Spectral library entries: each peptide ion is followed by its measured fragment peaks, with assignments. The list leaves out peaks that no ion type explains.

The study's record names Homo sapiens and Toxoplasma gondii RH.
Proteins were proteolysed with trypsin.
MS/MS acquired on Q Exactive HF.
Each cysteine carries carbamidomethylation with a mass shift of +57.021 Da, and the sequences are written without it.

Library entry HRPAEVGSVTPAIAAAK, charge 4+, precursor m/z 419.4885
110.072	42	immonium H
129.103	61	y1-H2O
130.087	20	y1-NH3
141.103	21	internal-PA-CO
147.113	37	y1
169.098	47	internal-PA
201.124	24	y2-NH3
218.151	27	y2
256.166	27	internal-AIA
277.142	17	b2-NH3
282.184	45	internal-PAI
289.186	37	y3
294.168	38	b2
296.154	48	b5^2
321.203	120	y7^2
345.518	44	b10^3
345.688	102	b6^2
353.220	65	internal-PAIA
360.225	132	y4
374.199	232	b7^2
408.710	377	b8-H2O^2
417.713	381	b8^2
424.257	63	internal-PAIAA
458.247	79	b9-H2O^2
473.309	150	y5
508.766	50	b10-H2O^2
513.291	33	y16^3
517.774	67	b10^2
544.347	245	y6
591.304	270	b5
641.400	471	y7
690.369	55	b6
747.390	346	b7
806.428	54	a8
816.412	999	b8-H2O
834.423	476	b8
905.498	83	a9
933.492	86	b9
Confidence: 99%

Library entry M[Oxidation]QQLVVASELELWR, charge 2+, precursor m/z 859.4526
175.119	18	y1
242.150	11	internal-QL
276.102	45	b2
340.161	13	b3-CH4SO
370.207	10	internal-QQL
404.160	116	b3
453.248	14	b4-CH4SO
474.281	33	y3
489.249	15	a4
500.216	15	b4-NH3
517.245	80	b4
616.311	24	b5
716.404	38	y5
932.484	198	y7
1003.523	573	y8
1102.592	999	y9
1201.660	779	y10
1314.741	416	y11
1442.805	302	y12
Confidence: 99%

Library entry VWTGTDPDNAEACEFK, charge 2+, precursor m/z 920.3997
129.103	15	y1-H2O
159.092	12	immonium W
213.088	13	internal-DP
258.163	34	a2
286.156	46	b2
294.182	15	y2
314.136	16	internal-TDP
327.129	11	internal-PDN
375.152	29	internal-TGTD
387.206	11	b3
405.216	11	y3-H2O
583.256	82	y4
590.750	39	y10^2
654.293	131	y5
783.336	116	y6
854.374	89	y7
968.417	165	y8
1083.453	84	y9
1162.486	70	y10-H2O
1180.497	999	y10
1295.525	114	y11
1453.600	134	y13
1554.636	209	y14
Confidence: 99%

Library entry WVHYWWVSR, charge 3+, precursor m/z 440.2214
110.072	104	immonium H
136.076	114	immonium Y
159.092	279	immonium W
175.119	240	y1
245.126	83	y2-NH3
258.161	41	a2
262.151	169	y2
265.641	31	y4-NH3^2
286.152	30	b2
343.210	78	y3-H2O
361.221	550	y3
378.192	100	y8^3
400.197	78	internal-VHY
423.212	203	b3
547.302	999	y4
733.376	690	y5
896.443	924	y6
Confidence: 99%